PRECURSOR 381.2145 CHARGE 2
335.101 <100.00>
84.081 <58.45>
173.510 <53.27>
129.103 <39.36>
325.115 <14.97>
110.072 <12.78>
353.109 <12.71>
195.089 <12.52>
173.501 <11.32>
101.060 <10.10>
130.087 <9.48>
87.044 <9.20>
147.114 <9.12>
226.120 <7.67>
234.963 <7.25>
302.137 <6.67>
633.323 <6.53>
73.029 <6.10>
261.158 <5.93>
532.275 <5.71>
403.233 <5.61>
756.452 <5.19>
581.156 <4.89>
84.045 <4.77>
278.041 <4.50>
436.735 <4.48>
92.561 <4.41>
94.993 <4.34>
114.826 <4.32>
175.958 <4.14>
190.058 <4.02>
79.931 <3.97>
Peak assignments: y1 (147.114) | y2 (261.158) | y4 (403.233) | y5 (532.275) | y6 (633.323) | y1-H2O (129.103) | y1-NH3 (130.087) | immonium E-H2O (84.045) | immonium K-NH3 (84.081)
Candidate: KTEAANK
Match confidence: 90%
Modified residues: none | Precursor mass error: +8.6 ppm | Explained intensity: 32% | Bonds covered: 5 of 6 | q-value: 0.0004 | From protein: Protein ZEO1 (ZEO1, Q08245) | Residues: 70-76 | Measured neutral mass: 760.414 Da

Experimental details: Organism(s): Saccharomyces cerevisiae. Sample details: method: nano C18 LC, Orbitrap Fusion DDA, label-free. The sample was digested using trypsin. The method of fragmentation was HCD.